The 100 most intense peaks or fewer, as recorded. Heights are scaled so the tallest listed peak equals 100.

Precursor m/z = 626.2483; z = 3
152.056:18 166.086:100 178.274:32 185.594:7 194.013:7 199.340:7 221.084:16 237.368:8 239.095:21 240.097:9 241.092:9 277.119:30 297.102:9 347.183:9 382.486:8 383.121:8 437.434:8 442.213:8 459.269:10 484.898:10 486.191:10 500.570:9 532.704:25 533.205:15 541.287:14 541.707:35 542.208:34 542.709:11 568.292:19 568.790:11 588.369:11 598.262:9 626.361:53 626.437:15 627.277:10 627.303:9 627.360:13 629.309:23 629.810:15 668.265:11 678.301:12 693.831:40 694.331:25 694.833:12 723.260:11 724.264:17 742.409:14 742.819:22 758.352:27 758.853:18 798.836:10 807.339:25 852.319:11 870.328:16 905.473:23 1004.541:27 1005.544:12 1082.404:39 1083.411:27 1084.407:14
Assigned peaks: no assignments
ID: unknown
Observed mass: 1875.723 Da

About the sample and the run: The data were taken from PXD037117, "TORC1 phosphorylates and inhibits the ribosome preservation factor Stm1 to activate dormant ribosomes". Species listed for the study: Saccharomyces cerevisiae and Homo sapiens. Instrument | Orbitrap Fusion Lumos.